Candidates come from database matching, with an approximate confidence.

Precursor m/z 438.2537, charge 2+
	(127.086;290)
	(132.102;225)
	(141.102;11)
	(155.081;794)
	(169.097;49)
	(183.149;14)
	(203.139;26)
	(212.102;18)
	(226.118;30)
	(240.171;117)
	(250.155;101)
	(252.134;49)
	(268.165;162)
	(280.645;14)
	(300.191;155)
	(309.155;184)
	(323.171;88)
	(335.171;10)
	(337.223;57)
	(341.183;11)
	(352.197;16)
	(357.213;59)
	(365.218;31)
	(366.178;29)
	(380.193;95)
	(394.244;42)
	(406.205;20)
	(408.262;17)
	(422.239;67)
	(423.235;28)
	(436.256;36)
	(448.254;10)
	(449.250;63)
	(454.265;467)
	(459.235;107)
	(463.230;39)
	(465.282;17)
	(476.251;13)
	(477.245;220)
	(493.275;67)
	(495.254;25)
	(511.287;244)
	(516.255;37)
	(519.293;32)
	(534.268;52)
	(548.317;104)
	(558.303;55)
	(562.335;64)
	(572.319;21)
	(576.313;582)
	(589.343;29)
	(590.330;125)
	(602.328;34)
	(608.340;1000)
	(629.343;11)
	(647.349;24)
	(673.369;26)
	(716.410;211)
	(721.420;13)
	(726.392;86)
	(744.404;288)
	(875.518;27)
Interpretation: GPLPGPGPAL [near certain]
Mods: none | Intensity explained: 85% | Protein: Cytohesin-interacting protein (CYTIP, O60759) | Location: 225-234 | Residues whose order the peaks leave open: G1-P2
Peaks accounted for:
  127.086 a2
  132.102 y1
  141.102 int. PA-CO
  155.081 b2
  169.097 int. PA
  203.139 y2
  212.102 int. GPG
  226.118 int. GPA
  240.171 a3
  250.155 b3-H2O
  252.134 int. PGP
  268.165 b3
  300.191 y3
  309.155 int. PGPG
  323.171 int. PGPA
  337.223 a4
  357.213 y4
  365.218 b4
  394.244 a5
  406.205 int. PGPGP
  422.239 b5
  454.265 y5
  477.245 int. PGPGPA
  511.287 y6
  519.293 b6
  548.317 a7
  558.303 b7-H2O
  576.313 b7
  608.340 y7
  673.369 b8
  716.410 a9
  721.420 y8
  726.392 b9-H2O
  744.404 b9

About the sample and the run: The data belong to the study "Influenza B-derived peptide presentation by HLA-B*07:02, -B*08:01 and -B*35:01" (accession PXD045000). Organism of origin: Homo sapiens. Conditions of this sample: strain: C1R.B*07:02; material: B-lymphoblastoid cells; genotype: transfected with HLA-B*07:02; treatment: uninfected; extract: HLA class I peptides immunopurified with W6/32 antibody; fraction: pool 7. Keep in mind that nobody digested this sample with a protease before measuring it. MS used: Q Exactive.